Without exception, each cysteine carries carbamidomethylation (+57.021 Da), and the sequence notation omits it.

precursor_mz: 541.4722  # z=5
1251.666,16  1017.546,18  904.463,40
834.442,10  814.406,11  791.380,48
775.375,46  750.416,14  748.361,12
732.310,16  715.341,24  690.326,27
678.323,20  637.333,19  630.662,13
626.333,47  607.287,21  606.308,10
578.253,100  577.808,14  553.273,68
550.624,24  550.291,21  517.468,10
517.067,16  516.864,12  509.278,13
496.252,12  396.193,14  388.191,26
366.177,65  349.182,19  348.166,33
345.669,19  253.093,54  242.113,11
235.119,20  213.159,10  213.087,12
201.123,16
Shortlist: none found
Measured neutral mass: 2702.325 Da

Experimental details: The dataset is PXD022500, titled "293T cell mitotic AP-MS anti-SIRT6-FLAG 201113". Species sampled: Homo sapiens. The sample: strain: HEK293T; material: cells; treatment: paclitaxel (mitotic arrest); time: mitosis; medium: DMEM with 10% fetal bovine serum; extract: anti-FLAG immunoprecipitation, in-gel digest. Proteins were digested with trypsin. Spectra from Q Exactive HF, fragmentation method HCD.